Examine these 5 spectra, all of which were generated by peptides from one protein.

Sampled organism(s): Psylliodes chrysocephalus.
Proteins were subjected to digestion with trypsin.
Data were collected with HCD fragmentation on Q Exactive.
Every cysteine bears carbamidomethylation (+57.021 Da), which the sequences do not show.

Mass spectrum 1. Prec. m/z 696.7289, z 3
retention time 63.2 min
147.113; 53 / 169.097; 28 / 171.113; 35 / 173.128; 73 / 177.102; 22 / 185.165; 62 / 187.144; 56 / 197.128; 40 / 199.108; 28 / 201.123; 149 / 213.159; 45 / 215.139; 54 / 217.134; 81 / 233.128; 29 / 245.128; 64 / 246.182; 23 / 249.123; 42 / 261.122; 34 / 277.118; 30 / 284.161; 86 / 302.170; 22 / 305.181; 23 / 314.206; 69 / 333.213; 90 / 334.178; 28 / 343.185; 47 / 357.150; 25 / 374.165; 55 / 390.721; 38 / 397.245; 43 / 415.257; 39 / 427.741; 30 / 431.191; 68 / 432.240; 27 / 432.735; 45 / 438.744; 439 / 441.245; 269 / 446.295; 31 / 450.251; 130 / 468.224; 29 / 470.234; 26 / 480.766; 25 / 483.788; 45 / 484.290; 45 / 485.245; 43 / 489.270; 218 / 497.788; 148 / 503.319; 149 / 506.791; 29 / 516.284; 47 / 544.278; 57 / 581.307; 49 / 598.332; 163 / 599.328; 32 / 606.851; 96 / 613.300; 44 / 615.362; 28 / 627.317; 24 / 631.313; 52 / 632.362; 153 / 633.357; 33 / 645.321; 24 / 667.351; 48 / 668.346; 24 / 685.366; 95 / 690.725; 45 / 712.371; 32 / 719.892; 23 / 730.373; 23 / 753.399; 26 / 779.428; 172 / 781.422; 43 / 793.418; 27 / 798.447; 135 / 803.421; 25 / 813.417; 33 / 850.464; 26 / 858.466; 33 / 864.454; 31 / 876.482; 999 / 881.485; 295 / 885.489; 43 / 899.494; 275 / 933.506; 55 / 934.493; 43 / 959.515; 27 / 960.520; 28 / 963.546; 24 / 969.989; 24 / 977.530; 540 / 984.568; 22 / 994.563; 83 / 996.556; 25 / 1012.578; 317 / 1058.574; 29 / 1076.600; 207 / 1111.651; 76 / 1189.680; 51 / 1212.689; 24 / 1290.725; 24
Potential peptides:
  KNNQISLTLVTPFEGLSVK, probability 99%
Fragment annotation:
* 876.482 = y8
* 977.530 = y9
* 438.744 = y8²⁺
* 1012.578 = b9
* 881.485 = b8-H2O
* 899.494 = b8
* 441.245 = b8-H2O²⁺
* 489.270 = y9²⁺
* 1076.600 = y10
* 779.428 = y7
* 598.332 = b5
* 632.362 = y6
* 201.123 = IS internal
* 503.319 = y5
* 497.788 = b9-H2O²⁺
* 798.447 = b7
* 450.251 = b8²⁺
* 606.851 = b11²⁺
* 685.366 = b6
* 333.213 = y3
* 284.161 = SLT-H2O internal
* 994.563 = b9-H2O
* 217.134 = PF-CO internal
* 1111.651 = b10
* 173.128 = IS-CO internal
* 314.206 = ISL internal
* 431.191 = PFEG internal
* 245.128 = PF internal
* 185.165 = LV-CO internal
* 544.278 = PFEGL internal
* 215.139 = y4-NH3²⁺
* 147.113 = y1
* 1189.680 = y11
* 581.307 = b5-NH3
* 667.351 = b6-H2O
* 343.185 = b6²⁺
* 690.725 = prec-H2O³⁺
* 213.159 = LV internal
* 781.422 = b7-NH3
* 485.245 = b4
* 249.123 = FE-CO internal
* 415.257 = ISLT internal
* 390.721 = b7-H2O²⁺
* 171.113 = GL internal
* 858.466 = y8-H2O
* 446.295 = y4
* 277.118 = FE internal
* 468.224 = b4-NH3
* 506.791 = b9²⁺
* 334.178 = b6-H2O²⁺
* 960.520 = y9-H2O 13C
* 199.108 = TP internal
* 959.515 = y9-H2O
* 470.234 = NNQI internal
* 357.150 = NNQ internal
* 1212.689 = b11
* 1290.725 = y12
* 246.182 = y2
* 302.170 = SLT internal

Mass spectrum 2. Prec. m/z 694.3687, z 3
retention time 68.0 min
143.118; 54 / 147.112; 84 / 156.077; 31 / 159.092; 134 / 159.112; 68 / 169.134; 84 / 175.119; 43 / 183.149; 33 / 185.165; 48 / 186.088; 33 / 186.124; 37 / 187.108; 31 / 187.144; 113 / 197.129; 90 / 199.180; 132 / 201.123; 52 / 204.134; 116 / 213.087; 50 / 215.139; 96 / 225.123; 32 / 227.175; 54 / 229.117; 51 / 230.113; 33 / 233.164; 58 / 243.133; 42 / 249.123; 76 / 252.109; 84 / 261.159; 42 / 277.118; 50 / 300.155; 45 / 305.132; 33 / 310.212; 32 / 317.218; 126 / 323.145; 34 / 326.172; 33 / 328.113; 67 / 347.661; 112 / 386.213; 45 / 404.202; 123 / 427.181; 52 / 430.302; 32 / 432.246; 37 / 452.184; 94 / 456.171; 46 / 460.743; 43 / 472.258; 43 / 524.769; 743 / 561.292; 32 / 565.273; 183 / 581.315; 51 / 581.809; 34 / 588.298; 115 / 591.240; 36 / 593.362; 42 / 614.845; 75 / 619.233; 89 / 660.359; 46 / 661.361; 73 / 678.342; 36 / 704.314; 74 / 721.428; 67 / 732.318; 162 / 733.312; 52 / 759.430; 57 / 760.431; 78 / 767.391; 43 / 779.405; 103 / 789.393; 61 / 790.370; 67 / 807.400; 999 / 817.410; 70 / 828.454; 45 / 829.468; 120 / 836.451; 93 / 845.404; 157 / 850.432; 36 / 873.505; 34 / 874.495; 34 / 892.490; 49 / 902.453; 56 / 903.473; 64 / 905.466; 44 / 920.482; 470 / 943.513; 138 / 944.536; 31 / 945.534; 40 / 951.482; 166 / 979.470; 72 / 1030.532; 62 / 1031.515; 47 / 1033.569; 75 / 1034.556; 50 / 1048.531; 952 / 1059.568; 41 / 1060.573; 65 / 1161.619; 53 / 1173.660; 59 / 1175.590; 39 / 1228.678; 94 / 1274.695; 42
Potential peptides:
  HNAEIEIILPN(deam)DQYLLGK, probability 98%
Fragment annotation:
* 807.400 = b7
* 1048.531 = y9
* 524.769 = y9²⁺
* 920.482 = b8
* 565.273 = b5
* 951.482 = y8
* 732.318 = PN(deam)DQYL internal
* 199.180 = II-CO internal
* 317.218 = y3
* 404.202 = b7²⁺
* 204.134 = y2
* 347.661 = b6²⁺
* 779.405 = a7
* 215.139 = EI-CO internal
* 452.184 = b4
* 836.451 = y7
* 619.233 = PN(deam)DQY internal
* 252.109 = b2
* 147.112 = y1
* 1033.569 = b9
* 159.112 = y3²⁺
* 790.370 = b7-NH3
* 328.113 = PN(deam)D internal
* 721.428 = y6
* 789.393 = b7-H2O
* 227.175 = II internal
* 1161.619 = y10
* 581.315 = y10²⁺
* 213.087 = PN(deam) internal
* 892.490 = a8
* 456.171 = PN(deam)DQ internal
* 460.743 = b8²⁺
* 1274.695 = y11
* 243.133 = EI internal
* 593.362 = y5
* 186.124 = y2-H2O
* 323.145 = b3
* 326.172 = LPN(deam) internal
* 305.132 = b3-H2O
* 186.088 = NA internal
* 225.123 = EI-H2O internal
* 430.302 = y4
* 187.108 = y2-NH3

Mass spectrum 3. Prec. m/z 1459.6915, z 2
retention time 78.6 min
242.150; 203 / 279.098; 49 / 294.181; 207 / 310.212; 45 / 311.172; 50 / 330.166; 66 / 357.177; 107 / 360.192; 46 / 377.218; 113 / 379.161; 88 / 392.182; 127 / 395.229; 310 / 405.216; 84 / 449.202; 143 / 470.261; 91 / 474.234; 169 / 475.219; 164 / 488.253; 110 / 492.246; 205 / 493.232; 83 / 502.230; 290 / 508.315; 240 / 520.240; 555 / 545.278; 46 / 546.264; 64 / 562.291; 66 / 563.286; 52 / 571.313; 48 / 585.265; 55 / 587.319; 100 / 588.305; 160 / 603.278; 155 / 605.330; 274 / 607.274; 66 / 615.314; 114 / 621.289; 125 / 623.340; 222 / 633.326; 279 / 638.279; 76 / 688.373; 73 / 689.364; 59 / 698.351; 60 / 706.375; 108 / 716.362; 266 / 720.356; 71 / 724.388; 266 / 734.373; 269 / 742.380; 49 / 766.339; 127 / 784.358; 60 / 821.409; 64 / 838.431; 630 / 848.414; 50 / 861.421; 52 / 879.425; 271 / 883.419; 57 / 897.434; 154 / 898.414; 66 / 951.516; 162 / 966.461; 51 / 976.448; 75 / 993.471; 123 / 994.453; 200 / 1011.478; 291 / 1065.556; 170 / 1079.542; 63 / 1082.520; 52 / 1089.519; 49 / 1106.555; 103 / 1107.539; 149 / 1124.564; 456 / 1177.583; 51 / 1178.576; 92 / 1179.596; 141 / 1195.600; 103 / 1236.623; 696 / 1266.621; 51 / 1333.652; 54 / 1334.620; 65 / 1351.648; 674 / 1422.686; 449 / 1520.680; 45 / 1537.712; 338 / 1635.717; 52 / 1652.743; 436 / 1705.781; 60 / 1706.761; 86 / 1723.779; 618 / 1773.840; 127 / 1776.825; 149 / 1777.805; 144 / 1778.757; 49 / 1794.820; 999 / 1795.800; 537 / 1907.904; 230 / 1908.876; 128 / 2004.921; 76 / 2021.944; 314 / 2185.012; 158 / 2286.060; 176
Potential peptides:
  AGLYDITYNIAADDAN(deam)GNNINTDLTFK, probability 99%
Fragment annotation:
* 1794.820 = y17
* 1236.623 = y11
* 1351.648 = y12
* 838.431 = y7
* 1723.779 = y16
* 520.240 = b5
* 1124.564 = b10
* 1422.686 = y13
* 1652.743 = y15
* 1537.712 = y14
* 2021.944 = y19
* 395.229 = y3
* 1011.478 = b9
* 502.230 = b5-H2O
* 633.326 = b6
* 605.330 = y5-H2O
* 879.425 = b8-H2O
* 734.373 = b7
* 724.388 = y6
* 716.362 = b7-H2O
* 508.315 = y4
* 1907.904 = y18
* 623.340 = y5
* 294.181 = y2
* 492.246 = a5
* 242.150 = b3
* 994.453 = b9-NH3
* 2286.060 = y21
* 1065.556 = y9
* 951.516 = y8
* 2185.012 = y20
* 897.434 = b8
* 1107.539 = b10-NH3
* 449.202 = GLYD internal
* 1179.596 = y10
* 392.182 = LYD internal
* 993.471 = b9-H2O
* 615.314 = b6-H2O
* 377.218 = y3-H2O
* 706.375 = y6-H2O
* 1106.555 = b10-H2O
* 1195.600 = b11
* 1178.576 = b11-NH3
* 379.161 = TYN internal
* 1706.761 = y16-NH3
* 405.216 = b4
* 493.232 = YDIT internal
* 2004.921 = y19-NH3
* 330.166 = DIT internal
* 1334.620 = y12-NH3
* 821.409 = y7-NH3
* 1705.781 = y16-H2O
* 1635.717 = y15-NH3
* 1177.583 = b11-H2O
* 279.098 = YD internal
* 1520.680 = y14-NH3

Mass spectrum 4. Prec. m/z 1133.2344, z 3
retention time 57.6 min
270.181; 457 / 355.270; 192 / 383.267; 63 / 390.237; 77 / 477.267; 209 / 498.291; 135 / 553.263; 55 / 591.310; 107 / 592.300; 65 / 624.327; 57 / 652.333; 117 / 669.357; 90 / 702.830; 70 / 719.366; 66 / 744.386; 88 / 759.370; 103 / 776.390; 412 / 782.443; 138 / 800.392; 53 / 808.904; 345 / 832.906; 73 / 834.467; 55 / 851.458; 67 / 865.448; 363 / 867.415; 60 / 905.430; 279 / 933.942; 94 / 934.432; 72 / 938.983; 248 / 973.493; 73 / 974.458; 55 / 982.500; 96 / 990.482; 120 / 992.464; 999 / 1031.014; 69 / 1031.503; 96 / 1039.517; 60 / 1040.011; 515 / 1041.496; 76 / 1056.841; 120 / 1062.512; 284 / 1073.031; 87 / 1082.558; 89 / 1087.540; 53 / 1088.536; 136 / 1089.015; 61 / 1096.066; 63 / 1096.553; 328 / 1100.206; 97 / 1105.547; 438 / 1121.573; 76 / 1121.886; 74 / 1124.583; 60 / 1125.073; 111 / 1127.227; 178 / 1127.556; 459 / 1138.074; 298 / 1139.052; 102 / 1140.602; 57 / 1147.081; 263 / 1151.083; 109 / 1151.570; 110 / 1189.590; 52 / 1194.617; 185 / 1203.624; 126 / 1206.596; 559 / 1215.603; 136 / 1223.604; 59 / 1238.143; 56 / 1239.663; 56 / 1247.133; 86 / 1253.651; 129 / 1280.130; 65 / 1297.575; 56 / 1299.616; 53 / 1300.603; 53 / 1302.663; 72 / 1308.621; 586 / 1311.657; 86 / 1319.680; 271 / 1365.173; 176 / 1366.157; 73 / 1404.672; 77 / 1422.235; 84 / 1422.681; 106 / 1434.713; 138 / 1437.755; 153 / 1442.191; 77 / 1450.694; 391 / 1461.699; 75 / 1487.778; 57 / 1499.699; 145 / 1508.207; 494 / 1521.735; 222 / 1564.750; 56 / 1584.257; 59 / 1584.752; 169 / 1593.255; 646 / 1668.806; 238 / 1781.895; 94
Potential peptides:
  VIGLN(deam)GNIGEERPHEIFSDLTISEGQNSGSVK, probability 99%
Fragment annotation:
* 992.464 = y10
* 1593.255 = y30²⁺
* 1308.621 = y24²⁺
* 1206.596 = y12
* 1040.011 = b19²⁺
* 1508.207 = y28²⁺
* 1127.556 = prec-NH3³⁺
* 270.181 = b3
* 1105.547 = y11
* 776.390 = y8
* 1450.694 = y27²⁺
* 865.448 = b16²⁺
* 808.904 = b15²⁺
* 1096.553 = b20²⁺
* 1138.074 = b21-H2O²⁺
* 1062.512 = y30³⁺
* 905.430 = y9
* 1319.680 = y13
* 1147.081 = b21²⁺
* 938.983 = b17²⁺
* 1668.806 = y16
* 1521.735 = y15
* 477.267 = y5
* 355.270 = a4
* 1194.617 = b22-H2O²⁺
* 1127.227 = prec-H2O³⁺
* 1365.173 = y25²⁺
* 1584.752 = y30-NH3²⁺
* 1499.699 = y28-NH3²⁺
* 782.443 = b8
* 1434.713 = y14
* 1088.536 = y11-NH3
* 1215.603 = y22²⁺
* 498.291 = b5
* 1253.651 = b12
* 1203.624 = b22²⁺
* 652.333 = b7-NH3
* 1151.083 = y21²⁺
* 591.310 = y6
* 759.370 = y8-NH3
* 1100.206 = y31³⁺
* 982.500 = b18²⁺
* 1031.503 = b19-NH3²⁺
* 1781.895 = y17
* 669.357 = b7
* 744.386 = b14²⁺
* 1073.031 = y20²⁺
* 1311.657 = b24²⁺
* 1247.133 = b23²⁺
* 390.237 = y4
* 1442.191 = y27-NH3²⁺
* 973.493 = b18-H2O²⁺
* 1302.663 = y13-NH3
* 1031.014 = b19-H2O²⁺
* 719.366 = y7
* 1280.130 = y23²⁺
* 383.267 = b4
* 1584.257 = y30-H2O²⁺
* 1487.778 = b14
* 1238.143 = b23-H2O²⁺
* 1564.750 = y29²⁺
* 974.458 = y10-H2O
* 800.392 = b15-NH3²⁺
* 1087.540 = y11-H2O
* 1299.616 = y24-H2O²⁺

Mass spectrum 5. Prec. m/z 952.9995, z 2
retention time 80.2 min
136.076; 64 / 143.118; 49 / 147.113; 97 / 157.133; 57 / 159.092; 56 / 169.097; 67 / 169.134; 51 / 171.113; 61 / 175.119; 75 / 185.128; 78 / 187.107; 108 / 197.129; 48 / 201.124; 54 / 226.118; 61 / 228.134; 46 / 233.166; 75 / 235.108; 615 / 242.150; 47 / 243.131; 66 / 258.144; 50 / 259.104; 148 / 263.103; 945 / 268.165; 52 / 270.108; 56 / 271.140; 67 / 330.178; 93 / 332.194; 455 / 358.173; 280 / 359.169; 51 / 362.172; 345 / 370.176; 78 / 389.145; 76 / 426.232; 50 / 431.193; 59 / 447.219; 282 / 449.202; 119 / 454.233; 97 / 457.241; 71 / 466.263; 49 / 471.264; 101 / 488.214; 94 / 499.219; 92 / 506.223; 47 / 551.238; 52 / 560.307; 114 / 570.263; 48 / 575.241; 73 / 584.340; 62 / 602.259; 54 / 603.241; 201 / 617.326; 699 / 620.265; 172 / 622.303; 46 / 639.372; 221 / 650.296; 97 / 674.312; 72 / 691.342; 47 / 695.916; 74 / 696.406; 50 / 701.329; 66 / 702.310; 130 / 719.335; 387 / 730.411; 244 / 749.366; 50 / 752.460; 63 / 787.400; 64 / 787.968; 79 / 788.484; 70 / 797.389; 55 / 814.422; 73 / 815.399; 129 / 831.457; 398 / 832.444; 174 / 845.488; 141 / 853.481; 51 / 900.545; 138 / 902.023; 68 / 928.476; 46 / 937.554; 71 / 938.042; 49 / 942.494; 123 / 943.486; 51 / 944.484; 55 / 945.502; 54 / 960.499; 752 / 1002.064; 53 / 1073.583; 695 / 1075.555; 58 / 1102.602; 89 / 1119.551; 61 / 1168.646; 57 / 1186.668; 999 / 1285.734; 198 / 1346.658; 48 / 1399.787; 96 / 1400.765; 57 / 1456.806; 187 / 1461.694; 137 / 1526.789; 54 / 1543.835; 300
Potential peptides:
  DFVSGNVLIETIGLN(deam)GQK, probability 99%
Fragment annotation:
* 1186.668 = y11
* 263.103 = b2
* 960.499 = y9
* 617.326 = y6
* 1073.583 = y10
* 235.108 = a2
* 332.194 = y3
* 831.457 = y8
* 719.335 = b7
* 362.172 = b3
* 1543.835 = y15
* 447.219 = y4
* 358.173 = VSGN internal
* 730.411 = y7
* 603.241 = b6-NH3
* 1285.734 = y12
* 1456.806 = y14
* 620.265 = b6
* 259.104 = SGN internal
* 702.310 = b7-NH3
* 815.399 = b8-NH3
* 942.494 = y9-H2O
* 449.202 = b4
* 560.307 = y5
* 187.107 = VS internal
* 147.113 = y1
* 1399.787 = y13
* 488.214 = b5-H2O
* 271.140 = GNV internal
* 169.097 = VS-H2O internal
* 701.329 = b7-H2O
* 171.113 = IG internal
* 431.193 = b4-H2O
* 1168.646 = y11-H2O
* 944.484 = prec-NH3²⁺
* 1526.789 = y15-NH3
* 602.259 = b6-H2O
* 945.502 = b9
* 943.486 = y9-NH3
* 258.144 = y2-NH3
* 143.118 = IG-CO internal
* 691.342 = a7
* 506.223 = b5
* 928.476 = b9-NH3

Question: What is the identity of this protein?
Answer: Apolipophorin (PSYICH_LOCUS3168, A0A9P0CET2).